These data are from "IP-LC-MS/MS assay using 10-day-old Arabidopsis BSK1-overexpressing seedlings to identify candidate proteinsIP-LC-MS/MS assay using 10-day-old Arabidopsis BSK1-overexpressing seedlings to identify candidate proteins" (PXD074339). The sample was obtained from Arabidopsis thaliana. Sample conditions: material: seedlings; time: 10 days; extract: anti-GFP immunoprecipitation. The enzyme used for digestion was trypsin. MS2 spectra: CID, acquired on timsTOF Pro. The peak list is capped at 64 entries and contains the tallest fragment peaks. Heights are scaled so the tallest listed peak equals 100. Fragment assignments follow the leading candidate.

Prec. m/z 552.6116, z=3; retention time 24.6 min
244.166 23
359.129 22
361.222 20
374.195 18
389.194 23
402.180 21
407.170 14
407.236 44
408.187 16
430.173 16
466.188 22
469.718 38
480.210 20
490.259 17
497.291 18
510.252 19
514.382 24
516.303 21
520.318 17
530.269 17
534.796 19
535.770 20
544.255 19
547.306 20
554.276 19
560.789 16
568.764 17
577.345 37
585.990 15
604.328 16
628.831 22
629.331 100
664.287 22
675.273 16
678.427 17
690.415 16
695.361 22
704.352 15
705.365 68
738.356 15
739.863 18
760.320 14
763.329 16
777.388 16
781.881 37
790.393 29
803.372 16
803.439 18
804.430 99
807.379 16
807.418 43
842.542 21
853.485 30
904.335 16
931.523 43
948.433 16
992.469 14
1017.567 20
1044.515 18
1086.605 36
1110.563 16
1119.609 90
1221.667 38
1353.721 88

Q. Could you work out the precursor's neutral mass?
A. 1654.813 Da [(m/z − 1.00728) × 3].

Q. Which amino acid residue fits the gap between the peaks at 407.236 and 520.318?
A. It works out to 113.082, which fits leucine or isoleucine (L/I) (residue mass 113.084).

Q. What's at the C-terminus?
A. K (lysine).

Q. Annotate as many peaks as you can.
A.
244.166  y2
402.180  b7(2+)
407.236  y3
520.318  y4
568.764  b10(2+)
577.345  y5
628.831  y10(2+)
690.415  y6
853.485  y7
1119.609  y9
1353.721  y11

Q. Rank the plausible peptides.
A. STNPHHEYIGLYPK (confidence 0.99)

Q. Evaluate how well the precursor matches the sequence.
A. The theoretical value, m/z 552.6107, yields a relative error of +1.6 ppm.

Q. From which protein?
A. Transcription elongation factor SPT6 homolog (SPT6, A8MS85), residues 1374 to 1387 (other genes whose proteins hold it: 4).

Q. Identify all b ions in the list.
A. b7 and b10.

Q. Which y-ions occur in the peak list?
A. y2, y3, y4, y5, y6, y7, y9, y10 and y11.